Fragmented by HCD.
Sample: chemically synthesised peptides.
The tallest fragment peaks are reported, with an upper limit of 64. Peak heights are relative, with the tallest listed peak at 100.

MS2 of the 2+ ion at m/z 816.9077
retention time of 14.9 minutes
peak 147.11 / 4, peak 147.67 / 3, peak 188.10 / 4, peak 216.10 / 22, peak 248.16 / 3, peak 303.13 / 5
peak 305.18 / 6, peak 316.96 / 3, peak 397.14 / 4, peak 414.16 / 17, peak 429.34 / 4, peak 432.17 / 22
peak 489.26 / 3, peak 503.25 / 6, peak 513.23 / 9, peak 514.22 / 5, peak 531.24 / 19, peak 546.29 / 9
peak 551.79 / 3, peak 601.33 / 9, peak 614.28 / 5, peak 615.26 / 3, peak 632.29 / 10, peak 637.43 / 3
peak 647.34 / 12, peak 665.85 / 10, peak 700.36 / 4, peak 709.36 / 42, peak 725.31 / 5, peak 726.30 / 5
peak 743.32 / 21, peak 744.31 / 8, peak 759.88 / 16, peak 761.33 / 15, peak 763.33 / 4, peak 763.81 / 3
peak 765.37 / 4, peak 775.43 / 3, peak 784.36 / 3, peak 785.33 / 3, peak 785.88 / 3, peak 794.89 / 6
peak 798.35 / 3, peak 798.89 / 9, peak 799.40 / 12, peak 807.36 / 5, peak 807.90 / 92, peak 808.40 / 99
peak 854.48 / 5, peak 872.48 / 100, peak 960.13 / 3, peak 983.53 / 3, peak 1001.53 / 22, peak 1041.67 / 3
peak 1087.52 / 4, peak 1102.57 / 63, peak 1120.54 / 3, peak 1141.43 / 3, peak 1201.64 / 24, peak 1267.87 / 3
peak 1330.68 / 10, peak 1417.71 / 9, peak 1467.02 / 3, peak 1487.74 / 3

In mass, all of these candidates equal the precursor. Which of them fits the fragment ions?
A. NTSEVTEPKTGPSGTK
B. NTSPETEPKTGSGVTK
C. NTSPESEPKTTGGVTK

Chosen: A (NTSEVTEPKTGPSGTK). b and y ions that find a matching peak: 25 for A, 9 for B and 9 for C.

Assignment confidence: 99%
Interpreted peaks:
  147.11 y1
  188.10 a2
  216.10 b2
  248.16 y2
  303.13 b3
  305.18 y3
  414.16 b4-18
  432.17 b4
  489.26 y5
  513.23 b5-18
  514.22 b5-17
  531.24 b5
  546.29 y6
  551.79 y11^2
  601.33 y12^2
  614.28 b6-18
  615.26 b6-17
  632.29 b6
  647.34 y7
  665.85 y13^2
  700.36 y14-18^2
  709.36 y14^2
  743.32 b7-18
  744.31 b7-17
  759.88 y15^2
  761.33 b7
  775.43 y8
  807.90 precursor-18^2
  808.40 precursor-17^2
  854.48 y9-18
  872.48 y9
  983.53 y10-18
  1001.53 y10
  1087.52 b10
  1102.57 y11
  1201.64 y12
  1330.68 y13
  1417.71 y14